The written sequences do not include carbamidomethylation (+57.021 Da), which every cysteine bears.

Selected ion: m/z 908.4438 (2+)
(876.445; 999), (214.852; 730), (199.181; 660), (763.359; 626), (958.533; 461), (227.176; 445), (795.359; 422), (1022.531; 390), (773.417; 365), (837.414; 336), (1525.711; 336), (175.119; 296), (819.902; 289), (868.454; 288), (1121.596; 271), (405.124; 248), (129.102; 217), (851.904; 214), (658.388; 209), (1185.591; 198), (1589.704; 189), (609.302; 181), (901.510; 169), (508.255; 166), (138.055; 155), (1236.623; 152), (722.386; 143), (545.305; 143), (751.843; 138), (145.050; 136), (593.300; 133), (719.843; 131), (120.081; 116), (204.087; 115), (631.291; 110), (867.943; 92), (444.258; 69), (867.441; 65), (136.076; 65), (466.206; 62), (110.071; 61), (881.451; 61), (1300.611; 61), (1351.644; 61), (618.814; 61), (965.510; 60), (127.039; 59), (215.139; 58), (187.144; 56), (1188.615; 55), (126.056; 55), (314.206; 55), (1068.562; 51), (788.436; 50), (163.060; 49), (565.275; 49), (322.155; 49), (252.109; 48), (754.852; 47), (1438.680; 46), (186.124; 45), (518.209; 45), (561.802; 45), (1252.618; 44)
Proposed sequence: ILSSDDYGKDLTSVM[Oxidation]R
Conf.: 0.99
Modifications: oxidation on M15
Mass error: +0.6 ppm
Cleavages seen: 13 of 15
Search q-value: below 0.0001
Source protein: Spectrin beta chain, non-erythrocytic 1 (SPTBN1, Q01082)
Stretches of unproven order: S4-D5, S13-V14
Assignments:
(876.445; 999) prec-CH4SO 2+, (214.852; 730) ?, (199.181; 660) a(2), (763.359; 626) y(14)-CH4SO 2+, (958.533; 461) y(9)-CH4SO, (227.176; 445) b(2), (795.359; 422) y(14) 2+, (1022.531; 390) y(9), (773.417; 365) y(7)-CH4SO, (837.414; 336) y(7), (1525.711; 336) y(14)-CH4SO, (175.119; 296) y(1), (819.902; 289) y(15)-CH4SO 2+, (868.454; 288) ?, (1121.596; 271) y(10)-CH4SO, (405.124; 248) int(SSDD), (129.102; 217) ?, (851.904; 214) y(15) 2+, (658.388; 209) y(6)-CH4SO, (1185.591; 198) y(10), (1589.704; 189) y(14), (609.302; 181) y(5), (901.510; 169) y(8)-CH4SO, (508.255; 166) y(4), (138.055; 155) ?, (1236.623; 152) y(11)-CH4SO, (722.386; 143) y(6), (545.305; 143) y(5)-CH4SO, (751.843; 138) y(13) 2+, (145.050; 136) ?, (593.300; 133) y(10) 2+, (719.843; 131) y(13)-CH4SO 2+, (120.081; 116) ?, (204.087; 115) ?, (631.291; 110) b(6), (867.943; 92) ?, (444.258; 69) y(4)-CH4SO, (867.441; 65) ?, (136.076; 65) immonium Y, (466.206; 62) ?, (110.071; 61) ?, (881.451; 61) ?, (1300.611; 61) y(11), (1351.644; 61) y(12)-CH4SO, (618.814; 61) ?, (965.510; 60) y(8), (127.039; 59) ?, (215.139; 58) ?, (187.144; 56) ?, (1188.615; 55) ?, (126.056; 55) ?, (314.206; 55) b(3), (1068.562; 51) ?, (788.436; 50) ?, (163.060; 49) ?, (565.275; 49) ?, (322.155; 49) y(2), (252.109; 48) ?, (754.852; 47) ?, (1438.680; 46) y(13)-CH4SO, (186.124; 45) ?, (518.209; 45) ?, (561.802; 45) ?, (1252.618; 44) ?

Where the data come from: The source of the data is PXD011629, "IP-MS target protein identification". Conditions of this sample: material: SDS-PAGE gel band of immunoprecipitate; treatment: immunoprecipitation with monoclonal antibody; extract: antibody pull-down, in-gel digest. The peptides come from proteins digested with trypsin. Fragmentation: HCD.